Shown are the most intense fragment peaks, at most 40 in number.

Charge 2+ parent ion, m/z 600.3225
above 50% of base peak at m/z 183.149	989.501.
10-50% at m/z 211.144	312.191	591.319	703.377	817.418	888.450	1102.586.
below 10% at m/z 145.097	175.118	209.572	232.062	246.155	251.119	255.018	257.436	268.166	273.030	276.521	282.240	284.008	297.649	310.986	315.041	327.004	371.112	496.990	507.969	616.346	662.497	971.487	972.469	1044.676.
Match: PITANSEQIAR - 99%
Chemical formula: C50H86N16O18
Calculated mass: 1198.6306 Da
Mass error: -0.1 ppm
Matched intensity: 84%
Bonds covered: 8 of 10
Organism: Homo sapiens
Measured neutral mass: 1198.630 Da
Order taken from the database: E7-I9
Interpreted peaks:
- 175.118: y1
- 246.155: y2
- 616.346: y5
- 703.377: y6
- 817.418: y7
- 888.450: y8
- 989.501: y9
- 1102.586: y10
- 211.144: b2
- 312.191: b3
- 971.487: y9-18
- 972.469: y9-17
- 183.149: a2
- 591.319: precursor-18^2+

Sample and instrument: The sample comes from Homo sapiens. Method used for fragmentation: HCD.